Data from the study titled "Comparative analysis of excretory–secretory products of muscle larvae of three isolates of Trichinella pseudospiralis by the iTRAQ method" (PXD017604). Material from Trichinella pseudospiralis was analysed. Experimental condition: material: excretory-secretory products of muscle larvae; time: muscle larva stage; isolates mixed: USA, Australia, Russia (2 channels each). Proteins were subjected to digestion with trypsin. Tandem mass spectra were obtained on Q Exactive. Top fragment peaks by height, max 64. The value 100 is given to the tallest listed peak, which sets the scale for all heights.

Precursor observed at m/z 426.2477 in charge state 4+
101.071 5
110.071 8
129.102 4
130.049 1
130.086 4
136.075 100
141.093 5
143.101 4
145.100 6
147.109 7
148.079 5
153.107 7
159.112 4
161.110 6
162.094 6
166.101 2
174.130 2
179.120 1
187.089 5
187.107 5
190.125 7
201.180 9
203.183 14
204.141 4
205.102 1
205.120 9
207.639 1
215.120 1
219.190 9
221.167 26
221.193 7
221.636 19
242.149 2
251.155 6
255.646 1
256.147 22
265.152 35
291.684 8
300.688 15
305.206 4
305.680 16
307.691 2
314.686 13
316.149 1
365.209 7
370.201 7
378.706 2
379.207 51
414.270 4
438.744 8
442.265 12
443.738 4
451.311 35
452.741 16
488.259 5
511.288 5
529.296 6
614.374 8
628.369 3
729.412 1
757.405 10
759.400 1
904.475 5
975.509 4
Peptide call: [+304.2054]-HSVEFALYK[+304.2054] (99%)
Mods: an iTRAQ 8-plex tag on the N-terminus and an iTRAQ 8-plex tag on K9 | Molecular formula: C66[13C]14H124N18[15N]2O20 | Mass error: -5.5 ppm | Bond coverage: 8 of 8 | Observed mass: 1700.962 Da | Order not shown by the fragments: none
Peaks accounted for:
| m/z | ion |
|---|---|
| 110.071 | imm. H |
| 136.075 | imm. Y |
| 159.112 | int SV-CO |
| 187.107 | int SV |
| 221.636 | b1++ |
| 256.147 | b2-H2O++ |
| 265.152 | b2++ |
| 305.680 | b3-H2O++ |
| 307.691 | y2++ |
| 314.686 | b3++ |
| 316.149 | int SVE |
| 370.201 | b4-H2O++ |
| 379.207 | b4++ |
| 414.270 | a1 |
| 442.265 | b1 |
| 443.738 | b5-H2O++ |
| 451.311 | y1 |
| 452.741 | b5++ |
| 488.259 | b6++ |
| 511.288 | b2-H2O |
| 529.296 | b2 |
| 614.374 | y2 |
| 628.369 | b3 |
| 729.412 | a4 |
| 757.405 | b4 |
| 904.475 | b5 |
| 975.509 | b6 |